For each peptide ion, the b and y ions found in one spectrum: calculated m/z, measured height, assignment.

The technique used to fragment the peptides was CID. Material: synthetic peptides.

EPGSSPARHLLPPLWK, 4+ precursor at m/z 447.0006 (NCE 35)
```
520.300=100 (y14+++)
472.282=19 (y12+++)
320.694=16 (y5++)
433.779=6 (y7++)
640.382=5 (y5)
501.293=5 (y13+++)
543.329=3 (y4)
333.192=2 (y2)
573.307=2 (b11++)
555.241=2 (b6)
371.156=2 (b4)
460.223=2 (b9++)
502.308=1 (y8++)
414.891=1 (b12+++)
344.846=1 (b10+++)
458.188=1 (b5)
382.540=1 (b11+++)
227.103=1 (b2)
410.921=1 (y10+++)
147.113=1 (y1)
335.208=1 (y8+++)
272.168=1 (y4++)
516.765=1 (b10++)
307.151=1 (b9+++)
552.651=1 (y15+++)
664.404=1 (y11++)
580.359=1 (y9++)
753.466=1 (y6)
387.241=1 (y9+++)
484.937=1 (b14+++)
284.124=1 (b3)
626.278=1 (b7)
919.438=1 (b9)
670.359=1 (b13++)
167.100=1 (y2++)
447.242=1 (b13+++)
446.276=1 (y3)
866.550=1 (y7)
828.473=1 (y15++)
```

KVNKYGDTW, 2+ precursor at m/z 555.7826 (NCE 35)
```
883.394=100 (y7)
982.463=92 (y8)
805.420=58 (b7)
306.145=45 (y2)
906.468=40 (b8)
453.738=39 (b8++)
470.309=29 (b4)
205.097=29 (y1)
641.257=25 (y5)
769.352=19 (y6)
633.372=14 (b5)
403.214=11 (b7++)
228.171=11 (b2)
342.214=10 (b3)
442.201=9 (y7++)
478.193=8 (y4)
690.393=8 (b6)
421.172=5 (y3)
491.735=5 (y8++)
385.179=3 (y6++)
317.190=2 (b5++)
345.700=1 (b6++)
```

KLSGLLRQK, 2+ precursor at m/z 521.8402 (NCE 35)
```
457.793=100 (y8++)
801.494=51 (y7)
914.578=24 (y8)
448.787=20 (b8++)
401.251=12 (y7++)
714.462=12 (y6)
544.357=10 (y4)
499.324=8 (b5)
242.186=8 (b2)
431.272=6 (y3)
768.509=6 (b7)
896.568=4 (b8)
612.408=4 (b6)
657.441=3 (y5)
329.218=2 (b3)
329.224=2 (y5++)
357.735=2 (y6++)
275.171=1 (y2)
386.240=1 (b4)
384.758=1 (b7++)
147.113=1 (y1)
250.166=1 (b5++)
272.682=1 (y4++)
306.708=1 (b6++)
```

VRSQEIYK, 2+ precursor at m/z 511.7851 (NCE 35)
```
713.394=100 (b6)
876.457=70 (b7)
600.310=53 (b5)
310.176=38 (y2)
423.260=27 (y3)
767.393=10 (y6)
343.209=6 (b3)
471.267=6 (b4)
462.251=5 (y7++)
552.303=4 (y4)
147.113=4 (y1)
256.177=3 (b2)
300.659=2 (b5++)
357.201=2 (b6++)
680.361=2 (y5)
384.200=1 (y6++)
236.137=1 (b4++)
```